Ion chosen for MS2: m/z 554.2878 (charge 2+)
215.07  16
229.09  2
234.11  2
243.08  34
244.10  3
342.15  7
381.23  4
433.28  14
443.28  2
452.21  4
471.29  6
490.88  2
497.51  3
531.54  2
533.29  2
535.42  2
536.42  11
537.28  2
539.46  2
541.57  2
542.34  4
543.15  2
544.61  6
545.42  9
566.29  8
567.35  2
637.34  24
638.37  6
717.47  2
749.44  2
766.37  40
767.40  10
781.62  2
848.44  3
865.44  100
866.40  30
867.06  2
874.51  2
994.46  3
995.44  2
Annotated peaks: y8 865.44 | y7 766.37 | b2 243.08 | y8 isotope 866.40 | y6 637.34 | a2 215.07 | y8^2 433.28 | y7 isotope 767.40 | precursor-H2O^2 545.42 | y5 566.29 | b3 342.15 | b4 471.29 | b5 542.34 | y4 452.21 | y3 381.23 | y9 994.46 | y8-NH3 848.44 | y2 234.11 | y5 isotope 567.35 | b8 874.51 | y9 isotope 995.44 | b5 isotope 543.15
ID: LEVEANAFSK
How sure: 0.99
Modifications: none; Molecular formula: C49H78N12O17; Monoisotopic mass: 1106.5608 Da; Precursor mass error: +0.2 ppm; Intensity explained: 86%; Cleavages seen: 8 of 9; Observed mass: 1106.561 Da; Order taken from the database: S9-K10

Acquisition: Peptides were generated by digestion with trypsin. Acquired on LTQ Orbitrap Velos with CID. Fragments were measured at unit resolution, so match them within 0.5 m/z.